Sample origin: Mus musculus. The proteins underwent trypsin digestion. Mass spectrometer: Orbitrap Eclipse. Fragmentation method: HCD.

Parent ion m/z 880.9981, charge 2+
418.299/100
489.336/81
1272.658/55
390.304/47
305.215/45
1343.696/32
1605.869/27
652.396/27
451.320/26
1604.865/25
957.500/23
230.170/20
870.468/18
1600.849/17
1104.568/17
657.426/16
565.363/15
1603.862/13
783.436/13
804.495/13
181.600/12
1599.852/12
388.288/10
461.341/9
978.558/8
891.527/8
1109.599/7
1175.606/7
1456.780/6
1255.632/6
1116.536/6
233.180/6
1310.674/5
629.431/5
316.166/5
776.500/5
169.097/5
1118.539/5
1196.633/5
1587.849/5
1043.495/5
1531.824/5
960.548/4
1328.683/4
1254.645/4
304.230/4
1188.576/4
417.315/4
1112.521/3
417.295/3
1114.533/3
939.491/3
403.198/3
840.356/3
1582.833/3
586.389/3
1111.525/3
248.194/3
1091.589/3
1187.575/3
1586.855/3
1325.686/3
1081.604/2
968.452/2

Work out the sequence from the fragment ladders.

The uncharged mass of the precursor at m/z 880.9981 (2+) is 1759.982 Da.

y series, read from the C-terminus, beginning at water plus a proton (19.018):
y1 451.320: +432.302 = K(+304.21)
y2 565.363: +114.043 = N
y3 652.396: +87.033 = S
y4 783.436: +131.040 = M
y5 870.468: +87.032 = S
y6 957.500: +87.032 = S
y7 1104.568: +147.068 = F
y8 1175.606: +71.038 = A
y9 1272.658: +97.052 = P
y10 1343.696: +71.038 = A
MH+ - last y ion: 417.29 = L/I with the terminal +304.21

Starting from a proton (1.007), the b series reads from the N-terminus:
b1 418.299: +417.292 = L/I with the terminal +304.21
b2 489.336: +71.037 = A
b3 586.389: +97.053 = P
b4 657.426: +71.037 = A
b5 804.495: +147.069 = F
b6 891.527: +87.032 = S
b7 978.558: +87.031 = S
b8 1109.599: +131.041 = M
b9 1196.633: +87.034 = S
b10 1310.674: +114.041 = N
From the final b ion to the whole peptide (MH+ minus water): 432.30 = K(+304.21)

Match = [TMTpro]-IAPAFSSMSNK[TMTpro], mass (calc.) = 1759.979 Da. Telling L from I takes more than these masses.

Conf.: secure
Fragment annotation:
| m/z | ion |
|---|---|
| 451.320 | y1 |
| 565.363 | y2 |
| 652.396 | y3 |
| 783.436 | y4 |
| 870.468 | y5 |
| 957.500 | y6 |
| 1104.568 | y7 |
| 1175.606 | y8 |
| 1272.658 | y9 |
| 1343.696 | y10 |
| 418.299 | b1 |
| 489.336 | b2 |
| 586.389 | b3 |
| 657.426 | b4 |
| 804.495 | b5 |
| 891.527 | b6 |
| 978.558 | b7 |
| 1109.599 | b8 |
| 1196.633 | b9 |
| 1310.674 | b10 |
| 939.491 | y6-H2O |
| 1254.645 | y9-H2O |
| 1255.632 | y9-NH3 |
| 1325.686 | y10-H2O |
| 960.548 | b7-H2O |
| 1091.589 | b8-H2O |
| 390.304 | a1 |
| 461.341 | a2 |
| 629.431 | a4 |
| 776.500 | a5 |
| 1081.604 | a8 |
| 169.097 | internal AP |
| 316.166 | internal PAF |
| 403.198 | internal PAFS |
| 305.215 | intact tag |